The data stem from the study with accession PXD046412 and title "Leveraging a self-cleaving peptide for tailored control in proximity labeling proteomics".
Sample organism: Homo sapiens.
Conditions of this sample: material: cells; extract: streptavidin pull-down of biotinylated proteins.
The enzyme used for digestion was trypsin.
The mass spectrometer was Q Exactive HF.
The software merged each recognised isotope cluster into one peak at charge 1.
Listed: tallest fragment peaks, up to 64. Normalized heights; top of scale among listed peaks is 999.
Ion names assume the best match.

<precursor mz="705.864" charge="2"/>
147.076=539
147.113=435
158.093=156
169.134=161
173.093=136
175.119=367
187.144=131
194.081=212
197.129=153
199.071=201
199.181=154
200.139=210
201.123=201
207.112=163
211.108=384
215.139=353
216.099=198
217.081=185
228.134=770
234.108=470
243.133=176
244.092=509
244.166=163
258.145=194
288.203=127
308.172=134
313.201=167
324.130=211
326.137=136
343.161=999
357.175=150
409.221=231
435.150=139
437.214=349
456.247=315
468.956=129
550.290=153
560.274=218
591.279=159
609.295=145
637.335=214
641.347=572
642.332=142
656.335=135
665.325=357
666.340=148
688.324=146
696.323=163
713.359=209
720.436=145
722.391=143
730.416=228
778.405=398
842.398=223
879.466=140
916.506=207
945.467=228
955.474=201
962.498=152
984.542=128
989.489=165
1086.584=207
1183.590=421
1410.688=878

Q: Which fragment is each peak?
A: 147.076 (y1 +Q), 234.108 (y2 +S), 656.335 (y6), 713.359 (y7 +G), 842.398 (y8 +E), 955.474 (y9 +I), 1183.590 (y11 +DL), 228.134 (b2 +VQ), 343.161 (b3 +D), 456.247 (b4 +L), 216.099 (y2-H2O), 217.081 (y2-NH3), 696.323 (y7-NH3), 211.108 (b2-NH3), 326.137 (b3-NH3), 200.139 (a2), 308.172 (int(GHL)), 324.130 (int(EGH)), 357.175 (int(QDL)), 409.221 (int(GHLT)), 437.214 (int(IEGH))

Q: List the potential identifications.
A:
#1 VQDLIEGHLTASQ, probability 0.99

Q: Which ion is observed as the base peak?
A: The peak at m/z 343.161 is b3: the first 3 residues (VQD), charge 1+.